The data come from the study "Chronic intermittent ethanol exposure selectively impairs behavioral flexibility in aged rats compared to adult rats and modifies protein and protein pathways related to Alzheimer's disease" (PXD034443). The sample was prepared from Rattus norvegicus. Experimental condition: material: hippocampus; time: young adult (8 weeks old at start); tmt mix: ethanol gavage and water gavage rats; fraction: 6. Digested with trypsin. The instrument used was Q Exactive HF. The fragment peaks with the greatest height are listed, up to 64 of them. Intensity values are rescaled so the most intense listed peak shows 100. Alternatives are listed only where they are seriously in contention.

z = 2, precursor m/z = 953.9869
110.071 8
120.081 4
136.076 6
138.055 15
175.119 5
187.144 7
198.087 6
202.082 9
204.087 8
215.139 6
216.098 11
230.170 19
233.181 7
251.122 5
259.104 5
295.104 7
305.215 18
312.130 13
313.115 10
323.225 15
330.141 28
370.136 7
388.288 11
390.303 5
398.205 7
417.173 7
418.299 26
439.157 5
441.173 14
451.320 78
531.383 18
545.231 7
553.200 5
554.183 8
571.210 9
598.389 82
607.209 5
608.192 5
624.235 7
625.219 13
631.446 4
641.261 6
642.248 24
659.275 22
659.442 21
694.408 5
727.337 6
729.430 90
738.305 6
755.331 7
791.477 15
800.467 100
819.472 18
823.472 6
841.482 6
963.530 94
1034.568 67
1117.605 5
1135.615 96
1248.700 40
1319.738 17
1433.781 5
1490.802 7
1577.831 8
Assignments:
120.081: Imm-F
136.076: Imm-Y
187.144: int(LT-CO)
198.087: int(SQ-H2O)
202.082: b(2)
215.139: int(LT)
216.098: int(SQ)
259.104: int(SGN)
305.215: cleaved tag
312.130: b(3)-H2O
313.115: b(3)-NH3
330.141: b(3)
417.173: b(4)
451.320: y(1)
571.210: b(6)-NH3
598.389: y(2)
641.261: b(7)-H2O
642.248: b(7)-NH3
659.275: b(7)
729.430: y(3)
755.331: b(8)-NH3
800.467: y(4)
963.530: y(5)
1034.568: y(6)
1117.605: y(7)-H2O
1135.615: y(7)
1248.700: y(8)
1319.738: y(9)
1433.781: y(10)
1490.802: y(11)
1577.831: y(12)
First choice: NSQSGNALTAYAMFK(tmtpro) (confidence 0.99)
Modified residues: a TMTpro tag on K15; Calculated monoisotopic mass: 1905.9579 Da; Intensity explained: 74%; Backbone bonds with an ion: 13 of 14; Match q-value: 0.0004; Neutral mass: 1905.959 Da